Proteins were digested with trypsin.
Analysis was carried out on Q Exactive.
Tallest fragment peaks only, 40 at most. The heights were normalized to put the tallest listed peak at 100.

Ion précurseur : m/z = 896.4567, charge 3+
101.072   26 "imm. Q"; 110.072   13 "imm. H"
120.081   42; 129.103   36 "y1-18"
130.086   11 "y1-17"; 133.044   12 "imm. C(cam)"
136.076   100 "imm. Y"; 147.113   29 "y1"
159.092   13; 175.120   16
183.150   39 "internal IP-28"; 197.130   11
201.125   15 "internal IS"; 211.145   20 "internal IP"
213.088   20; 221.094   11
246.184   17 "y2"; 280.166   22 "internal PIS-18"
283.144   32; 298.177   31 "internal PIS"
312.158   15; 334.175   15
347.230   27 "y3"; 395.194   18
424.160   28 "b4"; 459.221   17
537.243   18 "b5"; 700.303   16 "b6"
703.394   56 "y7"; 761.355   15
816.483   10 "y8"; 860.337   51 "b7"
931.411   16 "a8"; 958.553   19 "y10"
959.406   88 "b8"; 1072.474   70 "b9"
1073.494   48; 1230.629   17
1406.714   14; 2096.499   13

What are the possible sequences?
HGNDLYC(cam)VIPISMTQAALGGEITVK
Confidence in the match: secure